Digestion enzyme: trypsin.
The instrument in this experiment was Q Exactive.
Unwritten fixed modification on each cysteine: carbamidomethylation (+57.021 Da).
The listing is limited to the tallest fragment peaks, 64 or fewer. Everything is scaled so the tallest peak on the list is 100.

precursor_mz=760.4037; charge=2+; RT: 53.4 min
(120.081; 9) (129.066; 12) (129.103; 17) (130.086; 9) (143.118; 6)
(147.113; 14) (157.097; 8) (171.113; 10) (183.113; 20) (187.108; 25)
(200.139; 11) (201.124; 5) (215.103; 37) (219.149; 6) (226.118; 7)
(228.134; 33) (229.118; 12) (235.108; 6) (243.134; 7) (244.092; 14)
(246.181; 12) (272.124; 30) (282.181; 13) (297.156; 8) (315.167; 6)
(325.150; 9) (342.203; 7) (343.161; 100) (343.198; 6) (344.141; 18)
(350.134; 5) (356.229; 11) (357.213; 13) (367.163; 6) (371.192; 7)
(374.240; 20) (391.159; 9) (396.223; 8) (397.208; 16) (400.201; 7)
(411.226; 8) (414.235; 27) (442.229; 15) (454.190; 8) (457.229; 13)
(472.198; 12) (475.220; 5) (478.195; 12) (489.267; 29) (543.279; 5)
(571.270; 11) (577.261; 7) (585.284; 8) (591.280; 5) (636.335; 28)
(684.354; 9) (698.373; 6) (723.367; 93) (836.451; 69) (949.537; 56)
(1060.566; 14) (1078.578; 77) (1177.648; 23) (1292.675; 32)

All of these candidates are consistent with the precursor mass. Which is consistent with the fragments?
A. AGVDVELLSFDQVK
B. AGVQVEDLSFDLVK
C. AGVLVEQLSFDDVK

Which one? A, AGVDVELLSFDQVK. Matches (b and y ions) = 17 for A, 5 for B and 5 for C.

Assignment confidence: 99%
Fragment ions: 147.11 y1 +K, 246.18 y2 +V, 374.24 y3 +Q, 489.27 y4 +D, 636.34 y5 +F, 723.37 y6 +S, 836.45 y7 +L, 949.54 y8 +L, 1078.58 y9 +E, 1177.65 y10 +V, 1292.68 y11 +D, 129.07 b2 +AG, 228.13 b3 +V, 343.16 b4 +D, 442.23 b5 +V, 571.27 b6 +E, 684.35 b7 +L, 129.10 y1-H2O, 130.09 y1-NH3, 356.23 y3-H2O, 357.21 y3-NH3, 1060.57 y9-H2O, 325.15 b4-H2O, 200.14 a3, 315.17 a4, 414.24 a5, 543.28 a6, 157.10 internal-GV, 183.11 internal-LS-H2O, 187.11 internal-VD-CO, 201.12 internal-LS, 215.10 internal-VD, 229.12 internal-VE, 235.11 internal-SF, 243.13 internal-EL, 244.09 internal-DQ, 272.12 internal-GVD, 342.20 internal-VEL, 350.13 internal-SFD, 371.19 internal-GVDV, 391.16 internal-FDQ, 457.23 internal-DVEL, 478.20 internal-SFDQ, 120.08 imm. F